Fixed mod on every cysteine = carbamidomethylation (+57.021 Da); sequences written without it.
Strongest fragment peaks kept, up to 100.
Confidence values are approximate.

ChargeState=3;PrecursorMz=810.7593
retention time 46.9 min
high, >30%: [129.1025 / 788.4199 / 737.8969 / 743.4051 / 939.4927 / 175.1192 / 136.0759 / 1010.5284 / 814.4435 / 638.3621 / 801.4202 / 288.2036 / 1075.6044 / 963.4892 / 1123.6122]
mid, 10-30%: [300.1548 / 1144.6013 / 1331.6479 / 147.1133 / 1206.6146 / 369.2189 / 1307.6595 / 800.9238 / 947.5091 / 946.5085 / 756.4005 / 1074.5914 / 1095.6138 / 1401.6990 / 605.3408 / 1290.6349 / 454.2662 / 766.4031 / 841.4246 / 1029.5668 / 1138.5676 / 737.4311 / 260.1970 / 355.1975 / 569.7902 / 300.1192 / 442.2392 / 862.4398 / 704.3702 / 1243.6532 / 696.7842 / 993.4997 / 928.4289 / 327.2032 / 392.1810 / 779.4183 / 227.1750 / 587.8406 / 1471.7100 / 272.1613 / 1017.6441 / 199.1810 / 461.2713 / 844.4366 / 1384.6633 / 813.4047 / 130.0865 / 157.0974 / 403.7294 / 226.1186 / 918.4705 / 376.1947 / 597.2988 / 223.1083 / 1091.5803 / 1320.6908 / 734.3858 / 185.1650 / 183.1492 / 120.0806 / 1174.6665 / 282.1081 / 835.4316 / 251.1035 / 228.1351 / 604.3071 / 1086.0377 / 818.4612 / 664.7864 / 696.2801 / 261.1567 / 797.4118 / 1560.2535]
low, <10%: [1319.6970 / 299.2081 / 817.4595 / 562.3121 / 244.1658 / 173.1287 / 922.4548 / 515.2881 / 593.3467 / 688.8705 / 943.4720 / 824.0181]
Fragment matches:
147.1133,y1 +K
260.1970,y2 +L
461.2713,y4 +SN
743.4051,y7 +PNA
814.4435,y8 +A
1029.5668,y10 +SK
515.2881,y10++
1144.6013,y11 +D
1307.6595,y12 +Y
442.2392,b3 +[Carbamyl]-RLE
638.3621,b5 +PV
737.4311,b6 +V
369.2189,b6++
939.4927,b8 +SD
1010.5284,b9 +A
1123.6122,b10 +I
562.3121,b10++
1401.6990,b12 +YD
844.4366,b15++ +SKA
1086.0377,b20++
129.1025,y1-H2O
130.0865,y1-NH3
797.4118,y8-NH3
1290.6349,y12-NH3
403.7294,b7-H2O++
922.4548,b8-NH3
993.4997,b9-NH3
1384.6633,b12-NH3
1471.7100,b13-NH3
835.4316,b15-H2O++
1095.6138,a10
300.1548,DAI internal
392.1810,IYD internal
597.2988,PNASNL internal
136.0759,Y immonium
ID: [Carbamyl]-RLEPVVSDAIYDSKAPNASNLK
Chance of being right: 0.99
Calculated monoisotopic mass: 2429.2551 Da; Precursor error: +0.4 ppm; Backbone bonds with an ion: 13 of 21; Protein's organism: Homo sapiens

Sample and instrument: The sample analysed here came from Homo sapiens. The sample: clinical group: histologically normal; time: adult; material: natural killer cells; extract: basic reversed-phase peptide fractionation; method: basic reversed-phase fractionation, LTQ Orbitrap Elite; fraction: 14. Proteins were proteolysed with trypsin. Fragmentation = HCD.